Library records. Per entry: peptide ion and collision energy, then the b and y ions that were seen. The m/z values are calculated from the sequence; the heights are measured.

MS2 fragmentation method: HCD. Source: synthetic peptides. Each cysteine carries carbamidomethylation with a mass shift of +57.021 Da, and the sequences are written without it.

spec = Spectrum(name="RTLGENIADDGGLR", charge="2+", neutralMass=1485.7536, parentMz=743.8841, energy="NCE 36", ms2={175.12: (28, "y_1"), 258.16: (2, "b_2"), 288.20: (2, "y_2"), 345.22: (1, "y_3"), 371.24: (2, "b_3"), 392.72: (1, "b_7(2+)"), 402.25: (100, "y_4"), 428.26: (2, "b_4"), 517.27: (49, "y_5"), 557.30: (9, "b_5"), 632.30: (3, "y_6"), 671.35: (9, "b_6"), 703.34: (7, "y_7"), 784.43: (5, "b_7"), 816.42: (4, "y_8"), 855.47: (7, "b_8"), 930.46: (9, "y_9"), 970.50: (34, "b_9"), 1059.51: (2, "y_10"), 1085.52: (40, "b_10"), 1116.53: (7, "y_11"), 1142.54: (3, "b_11"), 1199.57: (11, "b_12"), 1229.61: (6, "y_12"), 1312.65: (6, "b_13"), 1330.66: (10, "y_13")})

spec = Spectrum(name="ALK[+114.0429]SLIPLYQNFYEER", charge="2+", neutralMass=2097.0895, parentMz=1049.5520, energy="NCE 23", ms2={175.12: (1, "y_1"), 304.16: (1, "y_2"), 427.27: (11, "b_3"), 433.20: (2, "y_3"), 514.30: (4, "b_4"), 596.27: (2, "y_4"), 627.38: (11, "b_5"), 740.47: (83, "b_6"), 743.34: (2, "y_5"), 837.52: (1, "b_7"), 857.38: (3, "y_6"), 950.60: (3, "b_8"), 957.49: (9, "y_14(2+)"), 985.44: (5, "y_7"), 1113.67: (3, "b_9"), 1148.50: (5, "y_8"), 1241.73: (2, "b_10"), 1261.58: (2, "y_9"), 1358.64: (100, "y_10"), 1471.72: (11, "y_11"), 1584.81: (3, "y_12"), 1671.84: (7, "y_13")})

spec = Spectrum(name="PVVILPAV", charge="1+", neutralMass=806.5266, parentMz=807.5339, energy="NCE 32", ms2={197.13: (27, "b_2"), 286.18: (26, "y_3"), 296.20: (86, "b_3"), 399.26: (11, "y_4"), 409.28: (100, "b_4"), 522.36: (27, "b_5"), 619.42: (2, "b_6")})

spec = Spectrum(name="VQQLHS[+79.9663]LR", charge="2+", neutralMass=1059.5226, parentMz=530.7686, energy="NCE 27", ms2={175.12: (20, "y_1"), 228.13: (100, "b_2"), 288.20: (42, "y_2"), 296.63: (2, "y_4(2+)"), 356.19: (58, "b_3"), 417.21: (19, "y_6(2+)"), 455.20: (30, "y_3"), 469.28: (16, "b_4"), 481.23: (29, "y_7(2+)"), 592.26: (34, "y_4"), 606.34: (18, "b_5"), 705.34: (38, "y_5"), 773.33: (7, "b_6"), 833.40: (27, "y_6")})

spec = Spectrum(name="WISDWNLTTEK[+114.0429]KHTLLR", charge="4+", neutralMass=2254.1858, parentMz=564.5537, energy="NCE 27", ms2={175.12: (9, "y_1"), 288.20: (22, "y_2"), 300.17: (12, "b_2"), 320.20: (2, "y_5(2+)"), 401.29: (3, "y_3"), 413.91: (3, "y_9(3+)"), 447.59: (10, "y_10(3+)"), 485.29: (3, "y_11(3+)"), 502.23: (3, "b_4"), 502.33: (5, "y_4"), 505.32: (7, "y_7(2+)"), 523.30: (4, "y_12(3+)"), 569.84: (10, "y_8(2+)"), 585.33: (22, "y_13(3+)"), 620.36: (51, "y_9(2+)"), 623.67: (6, "y_14(3+)"), 639.39: (7, "y_5"), 652.68: (89, "y_15(3+)"), 670.89: (100, "y_10(2+)"), 690.38: (18, "y_16(3+)"), 727.43: (31, "y_11(2+)"), 767.49: (3, "y_6"), 784.45: (29, "y_12(2+)"), 802.35: (6, "b_6"), 877.49: (14, "y_13(2+)"), 935.00: (5, "y_14(2+)"), 978.52: (5, "y_15(2+)")})

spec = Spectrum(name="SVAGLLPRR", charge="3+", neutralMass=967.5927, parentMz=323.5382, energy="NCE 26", ms2={175.12: (4, "y_1"), 187.11: (6, "b_2"), 214.64: (2, "y_3(2+)"), 271.18: (2, "y_4(2+)"), 327.72: (1, "y_5(2+)"), 356.23: (10, "y_6(2+)"), 391.75: (100, "y_7(2+)"), 428.27: (5, "y_3"), 441.29: (4, "y_8(2+)")})

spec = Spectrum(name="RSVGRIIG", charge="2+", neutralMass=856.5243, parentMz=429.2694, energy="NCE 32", ms2={189.12: (28, "y_2"), 244.14: (5, "b_2"), 278.67: (100, "b_5(2+)"), 302.21: (3, "y_3"), 335.21: (22, "b_6(2+)"), 343.21: (16, "b_3"), 391.75: (30, "b_7(2+)"), 400.23: (17, "b_4"), 458.31: (2, "y_4"), 515.33: (23, "y_5"), 556.33: (5, "b_5"), 614.40: (41, "y_6"), 701.43: (94, "y_7")})

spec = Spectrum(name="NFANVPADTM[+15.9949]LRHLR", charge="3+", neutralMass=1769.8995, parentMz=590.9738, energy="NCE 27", ms2={175.12: (5, "y_1"), 262.12: (28, "b_2"), 333.16: (16, "b_3"), 447.20: (7, "b_4"), 471.77: (7, "y_7(2+)"), 546.27: (9, "b_5"), 613.33: (100, "y_10(2+)"), 662.86: (14, "y_11(2+)"), 719.88: (56, "y_12(2+)"), 755.40: (91, "y_13(2+)")})

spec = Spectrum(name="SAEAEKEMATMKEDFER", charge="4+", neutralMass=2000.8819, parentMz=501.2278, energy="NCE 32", ms2={159.08: (93, "b_2"), 175.12: (39, "y_1"), 226.12: (7, "y_3(2+)"), 288.12: (14, "b_3"), 304.16: (7, "y_2"), 359.16: (5, "b_4"), 412.20: (39, "y_6(2+)"), 451.23: (42, "y_3"), 477.72: (22, "y_7(2+)"), 488.20: (3, "b_5"), 505.57: (16, "y_12(3+)"), 528.24: (36, "y_8(2+)"), 548.58: (7, "y_13(3+)"), 563.76: (36, "y_9(2+)"), 566.26: (52, "y_4"), 572.26: (50, "y_14(3+)"), 609.93: (53, "b_16(3+)"), 615.28: (56, "y_15(3+)"), 629.28: (33, "y_10(2+)"), 638.96: (25, "y_16(3+)"), 693.81: (47, "y_11(2+)"), 695.30: (100, "y_5"), 745.34: (10, "b_7"), 757.85: (35, "y_12(2+)"), 822.37: (15, "y_13(2+)"), 823.39: (62, "y_6"), 857.89: (16, "y_14(2+)"), 876.38: (3, "b_8"), 954.43: (19, "y_7"), 1055.48: (11, "y_8"), 1126.52: (6, "y_9"), 1257.56: (3, "y_10")})

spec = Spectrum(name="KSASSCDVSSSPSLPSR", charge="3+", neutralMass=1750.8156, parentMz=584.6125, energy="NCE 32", ms2={175.12: (5, "y_1"), 180.11: (3, "y_3(2+)"), 216.13: (2, "b_2"), 280.16: (2, "y_5(2+)"), 287.17: (2, "b_3"), 328.69: (46, "y_6(2+)"), 359.20: (26, "y_3"), 368.65: (6, "b_7(2+)"), 372.21: (4, "y_7(2+)"), 374.20: (2, "b_4"), 418.18: (3, "b_8(2+)"), 461.24: (4, "b_5"), 461.70: (9, "b_9(2+)"), 472.29: (9, "y_4"), 505.22: (2, "b_10(2+)"), 559.32: (24, "y_5"), 566.29: (2, "y_11(2+)"), 621.27: (5, "b_6"), 656.37: (100, "y_6"), 736.29: (47, "b_7"), 743.40: (17, "y_7"), 830.44: (17, "y_8"), 835.36: (21, "b_8"), 917.47: (25, "y_9"), 922.39: (9, "b_9"), 1009.43: (5, "b_10"), 1096.46: (6, "b_11")})

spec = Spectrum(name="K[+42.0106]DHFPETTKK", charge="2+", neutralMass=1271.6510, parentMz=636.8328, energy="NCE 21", ms2={147.11: (43, "y_1"), 275.21: (10, "y_2"), 286.14: (8, "b_2"), 423.20: (28, "b_3"), 477.30: (13, "y_4"), 494.27: (100, "y_8(2+)"), 563.78: (33, "b_9(2+)"), 570.27: (54, "b_4"), 703.40: (69, "y_6"), 796.36: (13, "b_6"), 850.47: (26, "y_7"), 987.53: (22, "y_8"), 998.46: (29, "b_8"), 1126.55: (44, "b_9")})

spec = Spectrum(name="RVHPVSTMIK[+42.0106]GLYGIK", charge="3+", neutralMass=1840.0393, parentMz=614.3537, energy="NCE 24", ms2={147.11: (27, "y_1"), 245.65: (5, "b_4(2+)"), 260.20: (5, "y_2"), 295.18: (52, "b_5(2+)"), 317.22: (13, "y_3"), 338.70: (14, "b_6(2+)"), 389.22: (43, "b_7(2+)"), 393.24: (42, "b_3"), 410.75: (15, "y_7(2+)"), 454.74: (49, "b_8(2+)"), 467.29: (26, "y_8(2+)"), 480.28: (18, "y_4"), 511.28: (26, "b_9(2+)"), 532.81: (21, "y_9(2+)"), 583.34: (5, "y_10(2+)"), 589.36: (8, "b_5"), 593.37: (7, "y_5"), 596.34: (71, "b_10(2+)"), 624.85: (30, "b_11(2+)"), 650.39: (100, "y_6"), 676.39: (7, "b_6"), 681.39: (7, "b_12(2+)"), 724.91: (29, "y_13(2+)"), 762.92: (8, "b_13(2+)"), 777.44: (24, "b_7"), 791.43: (22, "b_14(2+)"), 820.49: (77, "y_7"), 847.97: (23, "b_15(2+)"), 908.48: (30, "b_8"), 933.58: (57, "y_8"), 1021.56: (18, "b_9"), 1064.62: (17, "y_9"), 1252.70: (47, "y_11")})

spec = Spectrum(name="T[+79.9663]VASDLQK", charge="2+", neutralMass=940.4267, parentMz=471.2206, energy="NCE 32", ms2={147.11: (5, "y_1"), 275.17: (8, "y_2"), 281.09: (1, "b_2"), 380.71: (5, "y_7(2+)"), 388.26: (8, "y_3"), 503.28: (5, "y_4"), 590.31: (31, "y_5"), 661.35: (100, "y_6"), 760.42: (33, "y_7")})